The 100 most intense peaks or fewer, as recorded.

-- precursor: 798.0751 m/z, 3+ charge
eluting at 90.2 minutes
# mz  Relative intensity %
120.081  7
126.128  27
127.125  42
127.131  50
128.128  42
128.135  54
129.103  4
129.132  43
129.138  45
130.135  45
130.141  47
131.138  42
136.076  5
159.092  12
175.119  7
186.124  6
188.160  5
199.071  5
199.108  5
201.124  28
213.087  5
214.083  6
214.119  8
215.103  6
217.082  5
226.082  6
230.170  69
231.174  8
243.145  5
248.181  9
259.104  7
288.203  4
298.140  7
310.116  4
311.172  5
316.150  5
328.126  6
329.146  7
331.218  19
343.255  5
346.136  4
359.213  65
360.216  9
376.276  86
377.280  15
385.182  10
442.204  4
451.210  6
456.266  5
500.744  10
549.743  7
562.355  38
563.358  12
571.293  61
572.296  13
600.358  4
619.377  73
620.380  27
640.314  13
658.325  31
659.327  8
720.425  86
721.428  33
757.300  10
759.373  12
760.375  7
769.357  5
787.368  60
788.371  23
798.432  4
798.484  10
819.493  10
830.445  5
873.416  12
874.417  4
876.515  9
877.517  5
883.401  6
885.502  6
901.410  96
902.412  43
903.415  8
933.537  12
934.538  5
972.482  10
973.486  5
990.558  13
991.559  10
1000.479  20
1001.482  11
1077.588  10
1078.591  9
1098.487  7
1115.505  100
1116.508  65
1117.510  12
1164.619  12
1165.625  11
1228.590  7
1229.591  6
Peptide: (tmt)-EPN(deam)SENVDISSGGGVTGWK(tmt) (very high, 99%)
Molecular formula: C97[13C]8H164N24[15N]2O37
Error: +3.1 ppm
Bond coverage: 18 of 18
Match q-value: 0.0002
Source protein: Ras-related protein Rab-10 (Rab10, P61027)
Location: 178-196
Neutral mass: 2391.203 Da
Order not shown by the fragments: none
Peaks accounted for: 126.128: reporter, 127.125: reporter, 127.131: reporter, 128.128: reporter, 128.135: reporter, 129.132: reporter, 129.138: reporter, 130.135: reporter, 130.141: reporter, 131.138: reporter, 159.092: imm(W), 186.124: internal NV-CO, 199.071: internal SE-H2O, 201.124: internal IS, 213.087: internal PN(deam), 214.119: internal NV, 215.103: internal VD, 217.082: internal SE, 230.170: whole tag, 231.174: whole tag isotope, 259.104: internal SGGG, 298.140: internal DIS-H2O, 316.150: internal DIS, 329.146: internal NVD, 331.218: a1, 359.213: b1, 360.216: b1 isotope, 376.276: y1, 377.280: y1 isotope, 456.266: b2, 562.355: y2, 563.358: y2 isotope, 571.293: b3, 572.296: b3 isotope, 619.377: y3, 620.380: y3 isotope, 640.314: b4-H2O, 658.325: b4, 659.327: b4 isotope, 720.425: y4, 721.428: y4 isotope, 759.373: a5, 760.375: a5 isotope, 769.357: b5-H2O, 787.368: b5, 788.371: b5 isotope, 819.493: y5, 873.416: a6, 874.417: a6 isotope, 876.515: y6, 877.517: y6 isotope, 883.401: b6-H2O, 901.410: b6, 902.412: b6 isotope, 903.415: b6 2nd isotope, 933.537: y7, 934.538: y7 isotope, 972.482: a7, 973.486: a7 isotope, 990.558: y8, 991.559: y8 isotope, 1000.479: b7, 1001.482: b7 isotope, 1077.588: y9, 1078.591: y9 isotope, 1098.487: b8-NH3, 1115.505: b8, 1116.508: b8 isotope, 1117.510: b8 2nd isotope, 1164.619: y10, 1165.625: y10 isotope, 1228.590: b9, 1229.591: b9 isotope

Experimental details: In terms of species, the sample is from Mus musculus. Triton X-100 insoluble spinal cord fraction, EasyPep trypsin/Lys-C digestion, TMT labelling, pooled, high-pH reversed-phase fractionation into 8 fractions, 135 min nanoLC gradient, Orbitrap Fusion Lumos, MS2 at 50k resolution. The sample: material: spinal cord, Triton X-100 insoluble fraction; extract: 0.5% Triton X-100 insoluble fraction. Enzyme: trypsin. Instrument = Orbitrap Fusion Lumos.